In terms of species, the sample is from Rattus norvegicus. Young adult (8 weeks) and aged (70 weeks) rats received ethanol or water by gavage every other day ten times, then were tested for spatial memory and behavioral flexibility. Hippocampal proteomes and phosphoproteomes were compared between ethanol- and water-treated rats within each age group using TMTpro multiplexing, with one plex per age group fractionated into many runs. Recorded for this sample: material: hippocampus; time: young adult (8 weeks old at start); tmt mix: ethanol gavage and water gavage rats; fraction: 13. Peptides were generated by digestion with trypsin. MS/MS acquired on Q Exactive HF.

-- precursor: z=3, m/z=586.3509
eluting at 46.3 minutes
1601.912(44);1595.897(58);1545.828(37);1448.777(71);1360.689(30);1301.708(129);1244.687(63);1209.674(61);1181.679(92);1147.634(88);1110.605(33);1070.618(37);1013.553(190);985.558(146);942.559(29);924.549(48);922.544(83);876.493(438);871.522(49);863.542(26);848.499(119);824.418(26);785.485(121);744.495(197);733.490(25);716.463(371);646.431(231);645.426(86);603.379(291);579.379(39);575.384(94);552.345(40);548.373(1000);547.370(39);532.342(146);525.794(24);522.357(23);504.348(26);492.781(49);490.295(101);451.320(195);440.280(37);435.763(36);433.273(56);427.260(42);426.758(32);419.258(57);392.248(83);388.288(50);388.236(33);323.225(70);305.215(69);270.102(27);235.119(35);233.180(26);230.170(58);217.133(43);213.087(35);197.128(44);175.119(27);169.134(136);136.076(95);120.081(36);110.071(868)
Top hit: [+304.2071]-QGILC[+57.0215]HPVPK[+304.2071]
Assignment confidence: confident, 99%
Molecular formula: C67[13C]14H135N17[15N]4O19S | Monoisotopic mass: 1756.0315 Da | Neutral mass: 1756.031 Da
Explained peaks: 451.320 y1 | 548.373 y2 | 744.495 y4 | 433.273 b1 | 490.295 b2 | 603.379 b3 | 716.463 b4 | 876.493 b5 | 1013.553 b6 | 1110.605 b7 | 1209.674 b8 | 575.384 a3 | 848.499 a5 | 985.558 a6 | 1181.679 a8 | 169.134 int(PV-CO) | 197.128 int(PV) | 235.119 int(HP) | 110.071 Imm-H | 305.215 whole tag